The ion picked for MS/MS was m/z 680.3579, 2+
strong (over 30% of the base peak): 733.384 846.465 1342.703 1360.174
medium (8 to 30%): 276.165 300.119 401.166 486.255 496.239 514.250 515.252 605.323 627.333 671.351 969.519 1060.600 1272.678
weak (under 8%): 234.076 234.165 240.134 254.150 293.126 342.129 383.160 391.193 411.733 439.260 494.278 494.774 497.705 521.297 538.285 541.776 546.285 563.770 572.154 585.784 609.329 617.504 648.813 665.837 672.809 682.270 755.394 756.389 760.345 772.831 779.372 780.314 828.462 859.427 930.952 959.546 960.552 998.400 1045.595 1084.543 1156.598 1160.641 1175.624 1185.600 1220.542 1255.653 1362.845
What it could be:
1. SPDTILQK[hydroxyisobutyryl]DTR (confidence 0.90)
Theoretical neutral mass: 1358.7042 Da
Mass error: -2.1 ppm
Explained intensity: 63%
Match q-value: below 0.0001
From protein: Eukaryotic translation initiation factor 2 subunit 2 (Eif2s2, Q99L45)
Residues: 284-294
Matched peaks: y_2 276.165 | b_3 300.119 | b_4-H2O 383.160 | y_3 391.193 | b_4 401.166 | a_5 486.255 | b_5-H2O 496.239 | b_5 514.250 | y_4 605.323 | b_6-H2O 609.329 | b_6 627.333 | precursor-H2O++ 671.351 | y_5 733.384 | b_7 755.394 | y_6-H2O 828.462 | y_6 846.465 | y_7 959.546 | b_8 969.519 | y_8 1060.600 | b_9 1084.543 | y_9 1175.624 | b_10 1185.600 | y_10-NH3 1255.653 | y_10 1272.678

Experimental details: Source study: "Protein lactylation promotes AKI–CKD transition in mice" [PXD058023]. The sample comes from Mus musculus. The sample: material: kidney. Enzymatic digestion was performed using trypsin. Data were collected on timsTOF Pro. Peaks come from MaxQuant's processed lists, in which most multiply charged fragments are given as 1+.